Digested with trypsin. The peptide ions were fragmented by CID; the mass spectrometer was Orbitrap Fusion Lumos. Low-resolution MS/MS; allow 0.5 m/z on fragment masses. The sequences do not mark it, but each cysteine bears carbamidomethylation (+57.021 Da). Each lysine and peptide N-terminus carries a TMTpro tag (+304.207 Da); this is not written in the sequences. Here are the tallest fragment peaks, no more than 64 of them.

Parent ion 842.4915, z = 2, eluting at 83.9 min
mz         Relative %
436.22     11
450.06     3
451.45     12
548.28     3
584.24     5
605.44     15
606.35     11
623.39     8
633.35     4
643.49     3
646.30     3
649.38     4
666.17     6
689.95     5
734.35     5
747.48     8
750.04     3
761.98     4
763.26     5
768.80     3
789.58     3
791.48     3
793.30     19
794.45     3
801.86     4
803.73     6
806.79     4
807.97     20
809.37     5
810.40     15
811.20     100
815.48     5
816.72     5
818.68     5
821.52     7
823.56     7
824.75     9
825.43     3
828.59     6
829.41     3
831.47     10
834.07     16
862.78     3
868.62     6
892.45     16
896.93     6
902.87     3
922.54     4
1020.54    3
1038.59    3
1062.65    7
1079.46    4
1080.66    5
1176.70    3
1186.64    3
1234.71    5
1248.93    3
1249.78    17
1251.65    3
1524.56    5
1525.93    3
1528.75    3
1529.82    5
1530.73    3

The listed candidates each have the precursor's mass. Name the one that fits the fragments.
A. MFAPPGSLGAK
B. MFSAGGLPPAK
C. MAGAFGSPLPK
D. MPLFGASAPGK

D, MPLFGASAPGK.

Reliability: near certain, 99%
Ions assigned:
- b1, 436.22
- y1, 451.45
- y3, 605.44
- b3, 646.30
- b4, 793.30
- b4 13C, 794.45
- y8-H2O, 1020.54
- y8, 1038.59
- b8, 1079.46
- b9, 1176.70